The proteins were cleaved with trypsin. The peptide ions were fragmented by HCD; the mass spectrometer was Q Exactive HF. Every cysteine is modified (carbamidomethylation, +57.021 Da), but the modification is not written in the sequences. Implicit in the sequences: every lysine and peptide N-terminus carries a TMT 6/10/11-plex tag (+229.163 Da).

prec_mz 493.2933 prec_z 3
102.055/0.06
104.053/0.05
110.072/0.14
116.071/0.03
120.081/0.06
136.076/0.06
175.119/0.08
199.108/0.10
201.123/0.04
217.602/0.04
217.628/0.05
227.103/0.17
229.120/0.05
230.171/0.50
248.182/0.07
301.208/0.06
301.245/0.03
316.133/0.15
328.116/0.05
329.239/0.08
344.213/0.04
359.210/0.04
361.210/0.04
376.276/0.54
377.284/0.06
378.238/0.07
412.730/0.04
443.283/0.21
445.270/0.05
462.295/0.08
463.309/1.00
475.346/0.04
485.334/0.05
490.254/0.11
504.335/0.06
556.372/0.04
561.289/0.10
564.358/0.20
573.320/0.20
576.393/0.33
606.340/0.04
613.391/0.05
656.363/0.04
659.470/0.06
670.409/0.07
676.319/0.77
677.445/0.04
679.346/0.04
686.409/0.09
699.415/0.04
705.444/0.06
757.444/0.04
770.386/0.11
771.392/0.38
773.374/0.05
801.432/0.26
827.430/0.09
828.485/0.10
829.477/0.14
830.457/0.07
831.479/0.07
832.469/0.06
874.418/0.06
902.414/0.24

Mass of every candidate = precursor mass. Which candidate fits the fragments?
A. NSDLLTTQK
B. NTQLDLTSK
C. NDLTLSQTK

B. A count of matched b and y ions gives 3 for A, 8 for B and 2 for C.

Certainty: near certain, 99%
Interpreted peaks: 376.276 -> y(1), 463.309 -> y(2), 564.358 -> y(3), 677.445 -> y(4), 344.213 -> b(1), 573.320 -> b(3), 686.409 -> b(4), 801.432 -> b(5), 230.171 -> intact tag